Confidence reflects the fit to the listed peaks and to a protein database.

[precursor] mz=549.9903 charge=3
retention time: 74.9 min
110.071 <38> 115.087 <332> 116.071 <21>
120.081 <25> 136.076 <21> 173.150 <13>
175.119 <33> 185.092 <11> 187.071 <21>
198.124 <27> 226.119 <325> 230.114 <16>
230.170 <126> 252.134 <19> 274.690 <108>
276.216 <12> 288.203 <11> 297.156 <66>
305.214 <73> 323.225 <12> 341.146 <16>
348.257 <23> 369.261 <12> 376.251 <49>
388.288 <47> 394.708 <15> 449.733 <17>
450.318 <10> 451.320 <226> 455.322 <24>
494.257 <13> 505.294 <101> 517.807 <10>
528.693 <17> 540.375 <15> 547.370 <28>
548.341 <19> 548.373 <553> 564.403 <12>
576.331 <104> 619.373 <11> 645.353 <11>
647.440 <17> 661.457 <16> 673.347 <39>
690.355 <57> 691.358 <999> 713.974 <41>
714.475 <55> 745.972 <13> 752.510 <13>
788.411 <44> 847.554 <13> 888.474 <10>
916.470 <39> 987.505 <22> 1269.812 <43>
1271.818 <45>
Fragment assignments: 451.320: y1 +K[+304.2071]; 548.373: y2 +P; 274.690: y2^2; 661.457: y3 +I; 376.251: b1 +[+304.2071]-A; 505.294: b2 +E; 576.331: b3 +A; 691.358: b4 +D; 788.411: b5 +P; 916.470: b6 +Q; 987.505: b7 +A; 673.347: b4-18; 348.257: a1; 548.341: a3; 888.474: a6; 187.071: internal AD; 198.124: internal PQ-28; 226.119: internal PQ; 297.156: internal PQA; 341.146: internal DPQ; 305.214: intact tag
Putative IDs: {"[+304.2071]-AEADPQAIPK[+304.2071]": "99%"}
Molecular formula: C61[13C]14H124N14[15N]4O22; Calculated mass: 1646.9489 Da; Precursor mass error: +0.1 ppm; Intensity explained: 70%; Protein: Methyl-CpG-binding protein 2 (MECP2, P51608); Organism: Homo sapiens; Residues the ladder does not order: none

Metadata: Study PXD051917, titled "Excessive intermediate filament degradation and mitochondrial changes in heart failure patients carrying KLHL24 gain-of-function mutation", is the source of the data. This one is from Homo sapiens. The study asks how a gain-of-function mutation in the ubiquitin ligase adaptor KLHL24 causes heart failure. It compares patient-derived induced pluripotent stem cell cardiomyocytes carrying the mutation with gene-repaired isogenic controls by TMT proteomics, and patient left ventricle tissue with control tissue by label-free proteomics. The digestion used trypsin. MS2 spectra: HCD, acquired on Orbitrap Exploris 480.